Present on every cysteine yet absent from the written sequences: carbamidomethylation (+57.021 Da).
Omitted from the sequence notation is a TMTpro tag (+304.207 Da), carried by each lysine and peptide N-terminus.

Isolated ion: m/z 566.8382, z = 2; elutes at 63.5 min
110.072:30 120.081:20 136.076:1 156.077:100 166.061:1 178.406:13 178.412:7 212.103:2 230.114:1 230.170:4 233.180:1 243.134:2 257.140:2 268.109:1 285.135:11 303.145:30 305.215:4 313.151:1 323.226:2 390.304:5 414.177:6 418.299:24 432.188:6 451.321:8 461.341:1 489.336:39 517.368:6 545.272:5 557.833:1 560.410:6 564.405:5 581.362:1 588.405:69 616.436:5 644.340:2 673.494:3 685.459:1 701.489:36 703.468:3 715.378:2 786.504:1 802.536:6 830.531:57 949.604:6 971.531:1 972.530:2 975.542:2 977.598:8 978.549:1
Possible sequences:
1) LAVIEFH 0.99
Mods: only the fixed ones; Chemical formula: C48[13C]7H86N10[15N]2O13; Calculated monoisotopic mass: 1131.6613 Da; Mass error: +0.5 ppm; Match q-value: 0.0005; Protein match: KIF-binding protein (KIFBP, Q96EK5); Species: Homo sapiens; Neutral mass: 1131.662 Da; Peptide ends: one end was not made by the enzyme; Order not shown by the fragments: none
Fragment assignments: y1+ at 156.077 | b3+ at 588.405 | b5+ at 830.531 | b2+ at 489.336 | b4+ at 701.489 | imm(H) at 110.072 | y2+ at 303.145 | b1+ at 418.299 | imm(F) at 120.081 | y2-H2O+ at 285.135 | b6+ at 977.598 | a3+ at 560.410 | a6+ at 949.604 | a5+ at 802.536 | y3-H2O+ at 414.177 | y3+ at 432.188 | a1+ at 390.304 | y4+ at 545.272 | whole tag at 305.215 | a4+ at 673.494 | int IE at 243.134 | y6+ at 715.378 | y5+ at 644.340 | parent-H2O++ at 557.833 | a2+ at 461.341

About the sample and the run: Source species: Homo sapiens. Sample details: strain: HCT116; material: cell lysate; extract: soluble fraction after 48-58 °C heat gradient; multiplexed treatments: water control, O-acetyl-ADP-ribose, ADP-ribose, nicotinamide, NAD, AMP (1 mM each). For digestion, trypsin was used. Spectra were acquired by HCD fragmentation; the instrument was Orbitrap Fusion Lumos.